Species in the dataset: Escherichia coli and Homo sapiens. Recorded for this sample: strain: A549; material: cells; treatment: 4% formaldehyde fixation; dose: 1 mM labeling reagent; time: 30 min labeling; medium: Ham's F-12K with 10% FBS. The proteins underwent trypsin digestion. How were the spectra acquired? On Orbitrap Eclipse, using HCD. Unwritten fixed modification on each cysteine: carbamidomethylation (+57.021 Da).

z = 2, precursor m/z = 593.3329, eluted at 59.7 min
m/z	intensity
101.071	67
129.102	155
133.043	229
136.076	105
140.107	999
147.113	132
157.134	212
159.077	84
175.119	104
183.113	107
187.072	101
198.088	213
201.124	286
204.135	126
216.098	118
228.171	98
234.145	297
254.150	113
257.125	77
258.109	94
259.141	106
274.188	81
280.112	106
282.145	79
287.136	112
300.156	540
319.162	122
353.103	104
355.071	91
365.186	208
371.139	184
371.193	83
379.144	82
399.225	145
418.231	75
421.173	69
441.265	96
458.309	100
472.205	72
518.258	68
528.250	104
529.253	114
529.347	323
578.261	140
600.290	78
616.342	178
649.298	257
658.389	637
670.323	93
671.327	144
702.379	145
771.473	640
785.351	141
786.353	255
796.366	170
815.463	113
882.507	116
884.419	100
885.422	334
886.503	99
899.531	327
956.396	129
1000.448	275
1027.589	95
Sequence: ASGAQLEAK[+56.0262]VR
ID confidence: 0.90
Modifications: propionylation on K9 | Chemical formula: C50H88N16O17 | Theoretical neutral mass: 1184.6513 Da | Error: -0.1 ppm | Matched intensity: 30% | Bonds covered: 9 of 10 | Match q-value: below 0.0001 | Neutral mass: 1184.651 Da | Residues the ladder does not order: A1-S2
Matched peaks: 101.07 [immonium Q], 159.08 [b2], 175.12 [y1], 198.09 [b3-18], 216.10 [b3], 257.13 [int. GAQ], 259.14 [a4], 274.19 [y2], 287.14 [b4], 371.19 [int. QLE], 441.27 [y7-18^2], 458.31 [y3], 529.35 [y4], 658.39 [y5], 771.47 [y6], 882.51 [y7-17], 899.53 [y7], 1027.59 [y9]